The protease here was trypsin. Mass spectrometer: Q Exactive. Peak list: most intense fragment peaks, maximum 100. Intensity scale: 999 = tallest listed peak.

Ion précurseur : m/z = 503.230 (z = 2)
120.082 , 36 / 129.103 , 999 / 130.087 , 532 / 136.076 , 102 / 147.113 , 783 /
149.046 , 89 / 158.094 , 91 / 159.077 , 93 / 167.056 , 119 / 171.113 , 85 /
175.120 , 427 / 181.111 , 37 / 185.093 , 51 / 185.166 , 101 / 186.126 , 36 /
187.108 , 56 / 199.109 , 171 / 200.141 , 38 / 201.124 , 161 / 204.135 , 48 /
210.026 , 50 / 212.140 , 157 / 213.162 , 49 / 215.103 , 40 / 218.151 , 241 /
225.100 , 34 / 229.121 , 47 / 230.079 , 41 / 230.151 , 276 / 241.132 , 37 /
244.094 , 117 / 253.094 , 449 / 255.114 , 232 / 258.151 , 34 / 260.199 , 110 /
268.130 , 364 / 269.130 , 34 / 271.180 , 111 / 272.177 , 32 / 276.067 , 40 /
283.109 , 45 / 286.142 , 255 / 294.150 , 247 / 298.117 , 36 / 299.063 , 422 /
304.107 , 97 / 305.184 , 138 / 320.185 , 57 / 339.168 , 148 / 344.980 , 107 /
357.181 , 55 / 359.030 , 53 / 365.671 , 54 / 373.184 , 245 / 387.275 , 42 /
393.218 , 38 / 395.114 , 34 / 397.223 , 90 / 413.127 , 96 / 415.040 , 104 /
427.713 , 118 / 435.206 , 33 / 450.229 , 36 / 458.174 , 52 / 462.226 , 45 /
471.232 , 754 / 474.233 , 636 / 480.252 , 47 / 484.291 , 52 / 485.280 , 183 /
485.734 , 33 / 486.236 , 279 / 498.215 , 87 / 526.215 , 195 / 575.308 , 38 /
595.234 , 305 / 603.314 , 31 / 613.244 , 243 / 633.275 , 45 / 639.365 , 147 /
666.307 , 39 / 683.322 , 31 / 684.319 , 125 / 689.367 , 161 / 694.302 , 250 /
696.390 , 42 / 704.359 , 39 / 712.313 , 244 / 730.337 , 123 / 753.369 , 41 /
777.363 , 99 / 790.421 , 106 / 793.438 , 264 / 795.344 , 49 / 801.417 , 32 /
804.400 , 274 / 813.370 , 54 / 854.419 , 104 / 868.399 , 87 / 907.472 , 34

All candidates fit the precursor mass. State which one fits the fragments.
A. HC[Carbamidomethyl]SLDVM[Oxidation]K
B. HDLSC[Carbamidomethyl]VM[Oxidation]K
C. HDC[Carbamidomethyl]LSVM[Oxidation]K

C: HDC[Carbamidomethyl]LSVM[Oxidation]K. Matched b and y ion counts: 7 for A, 8 for B and 11 for C.

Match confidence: 99%
Fragment assignments: y1-H2O = 129.10 | y1-NH3 = 130.09 | y1 = 147.11 | a2 = 225.10 | y2-CH4SO = 230.15 | b2 = 253.09 | y2 = 294.15 | b5-H2O++ = 298.12 | y3 = 393.22 | b3-H2O = 395.11 | b3 = 413.13 | parent-CH4SO++ = 471.23 | y4 = 480.25 | a4 = 498.22 | b4 = 526.22 | b5-H2O = 595.23 | b5 = 613.24 | a6 = 684.32 | y6-CH4SO = 689.37 | b6-H2O = 694.30 | b6 = 712.31 | y6 = 753.37 | y7-CH4SO = 804.40 | y7 = 868.40